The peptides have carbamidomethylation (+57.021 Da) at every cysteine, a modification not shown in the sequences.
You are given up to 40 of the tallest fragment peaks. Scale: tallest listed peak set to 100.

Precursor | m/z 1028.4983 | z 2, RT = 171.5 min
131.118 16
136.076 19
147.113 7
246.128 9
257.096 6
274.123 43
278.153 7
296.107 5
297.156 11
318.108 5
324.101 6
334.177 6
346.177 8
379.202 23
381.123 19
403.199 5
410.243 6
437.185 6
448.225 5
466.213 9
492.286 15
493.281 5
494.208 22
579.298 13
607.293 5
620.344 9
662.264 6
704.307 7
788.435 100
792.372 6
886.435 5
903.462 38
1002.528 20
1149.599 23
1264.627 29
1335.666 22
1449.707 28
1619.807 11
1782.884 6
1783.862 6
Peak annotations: 147.113 is y1; 278.153 is y2; 379.202 is y3; 492.286 is y4; 620.344 is y5; 788.435 is y7; 903.462 is y8; 1002.528 is y9; 1149.599 is y10; 1264.627 is y11; 1335.666 is y12; 1449.707 is y13; 1619.807 is y15; 1782.884 is y16; 274.123 is b2; 437.185 is b3; 494.208 is b4; 607.293 is b5; 792.372 is b7; 886.435 is y8-NH3; 704.307 is b6-NH3; 246.128 is a2; 466.213 is a4; 579.298 is a5; 296.107 is int CY-CO; 297.156 is int PAQ; 324.101 is int CY; 334.177 is int YGL; 346.177 is int ITM; 381.123 is int CYG; 410.243 is int PAQI; 136.076 is immonium Y
Suggested sequence: LCYGLNADFVDPAQITMK
Match confidence: very strong
Modifications: only the fixed ones
Elemental formula: C91H142N22O28S2
Calculated monoisotopic mass: 2054.9805 Da
Precursor mass error: +0.7 ppm
Cleavages seen: 15 of 17
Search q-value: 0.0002
From protein: Ribonucleoside-diphosphate reductase (RCJMB04_2p9, Q5ZM69)
Residues: 25-42
Taxon: Gallus gallus

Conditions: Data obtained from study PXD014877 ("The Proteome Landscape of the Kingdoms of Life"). The protein sample was treated with trypsin for digestion. Instrument and fragmentation method: Q Exactive, HCD.